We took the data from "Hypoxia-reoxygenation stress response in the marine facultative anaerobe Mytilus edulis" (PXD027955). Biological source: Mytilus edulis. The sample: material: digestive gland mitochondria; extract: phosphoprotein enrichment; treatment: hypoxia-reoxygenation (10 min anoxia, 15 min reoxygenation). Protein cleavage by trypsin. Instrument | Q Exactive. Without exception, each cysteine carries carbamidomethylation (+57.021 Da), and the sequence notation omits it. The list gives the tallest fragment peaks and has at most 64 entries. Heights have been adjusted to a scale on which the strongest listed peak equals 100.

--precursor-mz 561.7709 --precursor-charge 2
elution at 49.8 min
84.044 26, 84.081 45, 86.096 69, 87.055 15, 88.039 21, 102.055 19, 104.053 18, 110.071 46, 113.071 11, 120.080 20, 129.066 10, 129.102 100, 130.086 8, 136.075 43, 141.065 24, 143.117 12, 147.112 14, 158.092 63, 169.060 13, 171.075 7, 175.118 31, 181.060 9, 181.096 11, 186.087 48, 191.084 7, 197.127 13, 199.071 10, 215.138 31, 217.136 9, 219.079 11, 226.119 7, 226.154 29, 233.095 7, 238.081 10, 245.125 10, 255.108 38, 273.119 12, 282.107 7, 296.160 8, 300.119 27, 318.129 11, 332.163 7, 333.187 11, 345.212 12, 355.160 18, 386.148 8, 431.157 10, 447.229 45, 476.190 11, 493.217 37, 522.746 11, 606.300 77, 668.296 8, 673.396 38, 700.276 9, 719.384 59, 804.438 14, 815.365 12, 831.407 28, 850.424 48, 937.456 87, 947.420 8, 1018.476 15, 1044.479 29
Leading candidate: NASMIICGTR
Confidence: 99%
Modified residues: only the fixed ones
Calculated monoisotopic mass: 1121.5321 Da
Intensity explained: 44%
Taxon: Mytilus edulis
Measured neutral mass: 1121.527 Da
Fragment annotation:
y8: 937.456
y5: 606.300
immonium L/I: 86.096
a2: 158.092
y6: 719.384
y7: 850.424
b2: 186.087
b3-H2O: 255.108
y4: 493.217
y1: 175.118
immonium M: 104.053
a1: 87.055
b2-NH3: 169.060
b3: 273.119
y3: 333.187
y4-NH3: 476.190
internal SM: 219.079
a3: 245.125
b4-H2O: 386.148
internal SM-CO: 191.084
internal SMI: 332.163